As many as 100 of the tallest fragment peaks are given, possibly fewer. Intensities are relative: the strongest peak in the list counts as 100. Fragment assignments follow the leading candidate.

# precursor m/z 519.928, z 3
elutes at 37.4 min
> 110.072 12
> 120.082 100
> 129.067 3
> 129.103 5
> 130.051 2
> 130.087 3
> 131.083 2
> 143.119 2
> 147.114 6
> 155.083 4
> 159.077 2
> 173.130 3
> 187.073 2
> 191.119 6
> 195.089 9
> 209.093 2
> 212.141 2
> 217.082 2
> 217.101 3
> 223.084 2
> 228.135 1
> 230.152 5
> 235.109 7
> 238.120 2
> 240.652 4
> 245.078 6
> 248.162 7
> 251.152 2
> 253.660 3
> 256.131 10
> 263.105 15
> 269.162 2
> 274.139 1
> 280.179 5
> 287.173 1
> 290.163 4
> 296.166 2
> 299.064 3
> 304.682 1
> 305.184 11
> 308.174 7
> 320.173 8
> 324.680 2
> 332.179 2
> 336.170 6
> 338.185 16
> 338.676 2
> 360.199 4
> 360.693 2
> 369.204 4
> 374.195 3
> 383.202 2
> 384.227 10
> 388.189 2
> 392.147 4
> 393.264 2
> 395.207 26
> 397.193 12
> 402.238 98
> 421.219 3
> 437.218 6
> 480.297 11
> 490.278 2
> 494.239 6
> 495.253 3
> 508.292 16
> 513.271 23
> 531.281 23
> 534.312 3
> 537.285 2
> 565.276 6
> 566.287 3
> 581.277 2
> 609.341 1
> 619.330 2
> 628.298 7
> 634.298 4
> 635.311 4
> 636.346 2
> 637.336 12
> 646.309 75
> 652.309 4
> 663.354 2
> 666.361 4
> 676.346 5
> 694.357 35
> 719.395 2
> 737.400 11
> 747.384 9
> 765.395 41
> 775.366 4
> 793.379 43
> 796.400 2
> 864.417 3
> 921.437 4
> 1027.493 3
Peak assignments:
m/z 147.114: y1
m/z 248.162: y2
m/z 305.184: y3
m/z 402.238: y4
m/z 531.281: y5
m/z 646.309: y6
m/z 793.379: y7
m/z 397.193: y7^2+
m/z 864.417: y8
m/z 921.437: y9
m/z 338.185: b3
m/z 395.207: b4
m/z 508.292: b5
m/z 637.336: b6
m/z 694.357: b7
m/z 765.395: b8
m/z 383.202: b8^2+
m/z 1027.493: b10
m/z 129.103: y1-18
m/z 130.087: y1-17
m/z 230.152: y2-18
m/z 287.173: y3-18
m/z 384.227: y4-18
m/z 513.271: y5-18
m/z 628.298: y6-18
m/z 775.366: y7-18
m/z 388.189: y7-18^2+
m/z 320.173: b3-18
m/z 490.278: b5-18
m/z 619.330: b6-18
m/z 676.346: b7-18
m/z 338.676: b7-18^2+
m/z 747.384: b8-18
m/z 374.195: b8-18^2+
m/z 173.130: a2
m/z 480.297: a5
m/z 609.341: a6
m/z 666.361: a7
m/z 737.400: a8
m/z 129.067: int GA
m/z 131.083: int GT-28
m/z 155.083: int PG
m/z 159.077: int GT
m/z 187.073: int EG
m/z 195.089: int HG
m/z 217.082: int DE-28
m/z 235.109: int FD-28
m/z 238.120: int PGT-18
m/z 245.078: int DE
m/z 251.152: int IH
m/z 256.131: int PGT
m/z 263.105: int FD
m/z 308.174: int IHG
m/z 392.147: int FDE
m/z 437.218: int HGIE
m/z 110.072: immonium H
m/z 120.082: immonium F
Rank 1: SIHGIEGAFDEPGTK (prob. 99%)
Modifications: none
Intensity explained: 87%
Bond coverage: 12 of 14
Protein: Beta-Ala-His dipeptidase (CNDP1, Q96KN2)
Taxon: Homo sapiens
Stretches of unproven order: S1-H3

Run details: The sample was taken from Homo sapiens. How were the ions fragmented? By HCD.